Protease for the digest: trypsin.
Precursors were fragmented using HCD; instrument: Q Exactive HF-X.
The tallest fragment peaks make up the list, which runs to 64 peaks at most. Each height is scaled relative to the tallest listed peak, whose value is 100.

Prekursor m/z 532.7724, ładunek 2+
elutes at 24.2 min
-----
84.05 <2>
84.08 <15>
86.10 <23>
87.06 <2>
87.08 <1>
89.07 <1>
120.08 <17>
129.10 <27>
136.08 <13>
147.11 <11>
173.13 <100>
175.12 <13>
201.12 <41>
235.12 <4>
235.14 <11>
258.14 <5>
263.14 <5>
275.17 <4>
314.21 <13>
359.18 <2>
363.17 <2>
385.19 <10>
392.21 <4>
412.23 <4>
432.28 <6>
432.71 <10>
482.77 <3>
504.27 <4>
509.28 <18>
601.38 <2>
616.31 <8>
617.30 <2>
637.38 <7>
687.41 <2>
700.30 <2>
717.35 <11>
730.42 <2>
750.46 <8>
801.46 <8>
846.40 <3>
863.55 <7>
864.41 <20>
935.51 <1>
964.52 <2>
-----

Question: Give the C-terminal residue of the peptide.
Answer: It is lysine (K).

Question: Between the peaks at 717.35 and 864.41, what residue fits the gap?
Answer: They sit 147.06 apart, and that matches phenylalanine (F) (residue mass 147.07).

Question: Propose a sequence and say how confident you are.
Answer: SIFTSHSSAK
Probability: 99%

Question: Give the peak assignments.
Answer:
y1: 147.11
y4: 392.21
y6: 616.31
y7: 717.35
y7++: 359.18
y8: 864.41
y8++: 432.71
b2: 201.12
y1-H2O: 129.10
y8-H2O: 846.40
a2: 173.13
imm K-NH3: 84.08
imm L/I: 86.10
imm F: 120.08
Likely interfering peptide: SLLLKPHQK, 2+, precursor 532.33. Ions: y2 275.17, b3 314.21, y3 412.23, y4 509.28, y5 637.38, y6 750.46, y7 863.55